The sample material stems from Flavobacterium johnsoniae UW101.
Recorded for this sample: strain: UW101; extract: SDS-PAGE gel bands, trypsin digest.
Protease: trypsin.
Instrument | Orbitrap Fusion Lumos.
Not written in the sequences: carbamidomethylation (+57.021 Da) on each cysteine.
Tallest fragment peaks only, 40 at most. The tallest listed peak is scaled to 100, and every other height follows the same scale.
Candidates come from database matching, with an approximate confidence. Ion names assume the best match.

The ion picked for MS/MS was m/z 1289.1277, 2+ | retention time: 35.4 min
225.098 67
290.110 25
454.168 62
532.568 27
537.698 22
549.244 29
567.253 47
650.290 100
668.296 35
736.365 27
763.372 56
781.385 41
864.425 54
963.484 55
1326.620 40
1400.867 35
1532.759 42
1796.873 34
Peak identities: 225.098 b2; 454.168 b4; 549.244 b5-H2O; 567.253 b5; 650.290 b6-H2O; 668.296 b6; 736.365 y6; 763.372 b7-H2O; 781.385 b7; 864.425 b8-H2O; 963.484 b9-H2O; 1326.620 y12; 1532.759 y15-CH4SO; 1796.873 y17
Candidate: SHNDLTITVGNVSSTSDIM(ox)NLTNK
Certainty: 0.90
PTMs: oxidation on M19; Calculated monoisotopic mass: 2576.2388 Da; Precursor error: +0.8 ppm; Share of listed intensity explained: 86%; Source protein: Hypothetical lipoprotein (Fjoh_4843, A5FAC1); Protein's organism: Flavobacterium johnsoniae; Order taken from the database: S1-H2, N3-D4, T8-V12, S13-I18, M19-K24